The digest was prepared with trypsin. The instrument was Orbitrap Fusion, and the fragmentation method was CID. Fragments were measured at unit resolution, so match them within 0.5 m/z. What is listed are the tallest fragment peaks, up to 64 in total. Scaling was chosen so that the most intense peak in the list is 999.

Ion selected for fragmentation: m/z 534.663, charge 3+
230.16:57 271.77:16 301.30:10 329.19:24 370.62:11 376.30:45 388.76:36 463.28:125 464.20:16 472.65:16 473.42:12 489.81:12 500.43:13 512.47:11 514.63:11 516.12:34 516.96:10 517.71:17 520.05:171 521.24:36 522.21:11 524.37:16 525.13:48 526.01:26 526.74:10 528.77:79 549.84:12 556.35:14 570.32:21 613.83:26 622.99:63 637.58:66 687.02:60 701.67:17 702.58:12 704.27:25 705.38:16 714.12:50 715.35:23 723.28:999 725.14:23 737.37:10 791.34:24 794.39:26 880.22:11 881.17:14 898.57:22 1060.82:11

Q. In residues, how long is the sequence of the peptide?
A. A total of 11 residues.

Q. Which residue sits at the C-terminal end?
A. Lysine, written K.

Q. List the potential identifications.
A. [TMT6plex]-VGRPTASK[Acetyl]ASK[TMT6plex]
Estimated confidence: secure

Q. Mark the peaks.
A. b1 = 329.19, y1 = 376.30, y2 = 463.28, y2 13C = 464.20, p-H2O+++ = 528.77, b9++ = 570.32, b10++ = 613.83, y10++ = 637.58, y4 = 704.27, y5 = 791.34, b6-NH3 = 794.39, b7 = 898.57

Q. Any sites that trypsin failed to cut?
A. None present.

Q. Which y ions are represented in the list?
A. y1, y2, y4, y5 and y10.

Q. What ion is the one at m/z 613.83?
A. That's b10++ at m/z 613.83, in other words the first 10 residues (VGRPTASKAS), charge 2+.

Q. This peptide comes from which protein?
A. Nuclear ubiquitous casein and cyclin-dependent kinase substrate 1 (NUCKS1, Q9H1E3), residues 189 to 199.